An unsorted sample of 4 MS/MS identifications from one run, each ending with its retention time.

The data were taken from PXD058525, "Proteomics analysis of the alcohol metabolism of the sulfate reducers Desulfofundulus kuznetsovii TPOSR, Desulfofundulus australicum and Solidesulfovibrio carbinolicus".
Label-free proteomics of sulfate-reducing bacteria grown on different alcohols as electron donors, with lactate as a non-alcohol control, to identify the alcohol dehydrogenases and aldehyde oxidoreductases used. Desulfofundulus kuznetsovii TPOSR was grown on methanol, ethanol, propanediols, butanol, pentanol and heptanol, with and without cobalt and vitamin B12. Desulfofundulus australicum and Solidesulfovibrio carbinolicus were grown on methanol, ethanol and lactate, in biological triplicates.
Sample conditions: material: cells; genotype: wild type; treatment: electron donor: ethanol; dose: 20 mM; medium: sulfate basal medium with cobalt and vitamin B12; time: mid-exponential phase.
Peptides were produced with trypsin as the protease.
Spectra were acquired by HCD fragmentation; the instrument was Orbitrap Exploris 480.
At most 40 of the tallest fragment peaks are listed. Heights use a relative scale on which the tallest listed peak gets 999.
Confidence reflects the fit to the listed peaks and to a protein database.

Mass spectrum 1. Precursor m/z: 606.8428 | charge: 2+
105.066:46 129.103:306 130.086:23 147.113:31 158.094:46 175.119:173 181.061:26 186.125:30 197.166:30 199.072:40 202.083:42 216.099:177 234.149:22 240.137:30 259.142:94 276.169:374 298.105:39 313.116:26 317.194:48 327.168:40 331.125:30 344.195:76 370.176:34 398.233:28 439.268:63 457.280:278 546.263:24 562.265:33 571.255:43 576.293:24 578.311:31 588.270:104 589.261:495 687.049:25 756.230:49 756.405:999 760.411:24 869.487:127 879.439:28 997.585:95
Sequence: SQKIPLNDAAR
Assignment confidence: 99%
Not ruled out: none
Peaks accounted for: 158.094 = y1-NH3, 175.119 = y1, 199.072 = b2-NH3, 216.099 = b2, 317.194 = y3, 327.168 = b3-NH3, 344.195 = b3, 439.268 = b4-H2O, 457.280 = b4, 546.263 = y5, 756.405 = y7, 869.487 = y8, 997.585 = y9
RT: 10.5 min

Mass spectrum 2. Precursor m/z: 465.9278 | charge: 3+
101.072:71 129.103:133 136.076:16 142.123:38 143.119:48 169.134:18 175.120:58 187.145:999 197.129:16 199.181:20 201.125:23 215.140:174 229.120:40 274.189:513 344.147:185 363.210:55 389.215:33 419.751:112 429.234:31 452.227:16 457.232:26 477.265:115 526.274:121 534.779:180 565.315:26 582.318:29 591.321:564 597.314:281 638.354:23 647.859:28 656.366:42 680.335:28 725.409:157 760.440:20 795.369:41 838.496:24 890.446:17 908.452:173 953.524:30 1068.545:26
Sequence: TILDDLKAHDVR
Assignment confidence: 99%
Not ruled out: none
Peaks accounted for: 175.120 = y1, 187.145 = a2, 197.129 = b2-H2O, 201.125 = internal LD-CO, 215.140 = b2, 229.120 = internal LD, 274.189 = y2, 344.147 = internal LDD, 363.210 = y6++, 389.215 = y3, 419.751 = y7++, 452.227 = internal KAHD, 457.232 = internal ILDD, 477.265 = y8++, 526.274 = y4, 534.779 = y9++, 582.318 = y10-H2O++, 591.321 = y10++, 597.314 = y5, 647.859 = y11++, 725.409 = y6, 838.496 = y7, 953.524 = y8, 1068.545 = y9
RT: 24.8 min

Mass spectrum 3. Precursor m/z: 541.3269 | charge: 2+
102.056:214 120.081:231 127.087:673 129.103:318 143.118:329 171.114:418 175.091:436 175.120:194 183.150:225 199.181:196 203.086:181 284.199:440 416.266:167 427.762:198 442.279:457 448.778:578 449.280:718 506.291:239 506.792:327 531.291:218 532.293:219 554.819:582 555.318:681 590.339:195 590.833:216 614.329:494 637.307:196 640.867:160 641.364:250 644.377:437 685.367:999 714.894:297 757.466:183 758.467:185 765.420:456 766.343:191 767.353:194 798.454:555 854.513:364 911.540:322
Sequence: AVLLAGDGPIR
Assignment confidence: 99%
Not ruled out: none
Peaks accounted for: 143.118 = a2, 171.114 = b2, 175.120 = y1, 284.199 = b3, 442.279 = y4, 614.329 = y6, 685.367 = y7, 798.454 = y8, 911.540 = y9
Apparently also in the isolation window: HAQTAAGEPLLDQLR (3+), giving 416.266 = y3, 531.291 = y4, 637.307 = b7, 644.377 = y5, 854.513 = y7
RT: 23.9 min

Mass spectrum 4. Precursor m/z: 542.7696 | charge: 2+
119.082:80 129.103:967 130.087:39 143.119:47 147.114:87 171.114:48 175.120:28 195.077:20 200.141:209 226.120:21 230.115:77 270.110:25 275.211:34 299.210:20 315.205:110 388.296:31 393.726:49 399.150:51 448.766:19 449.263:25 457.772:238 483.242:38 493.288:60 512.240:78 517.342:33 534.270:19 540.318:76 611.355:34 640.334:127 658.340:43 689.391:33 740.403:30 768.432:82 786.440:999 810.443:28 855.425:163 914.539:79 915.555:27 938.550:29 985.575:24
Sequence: TQDEAPQPAK
Assignment confidence: 99%
Not ruled out: none
Peaks accounted for: 129.103 = y1-H2O, 130.087 = y1-NH3, 147.114 = y1, 200.141 = y2-H2O, 230.115 = b2, 315.205 = y3, 483.242 = y9-H2O++, 540.318 = y5, 611.355 = y6, 740.403 = y7, 855.425 = y8
RT: 6.1 min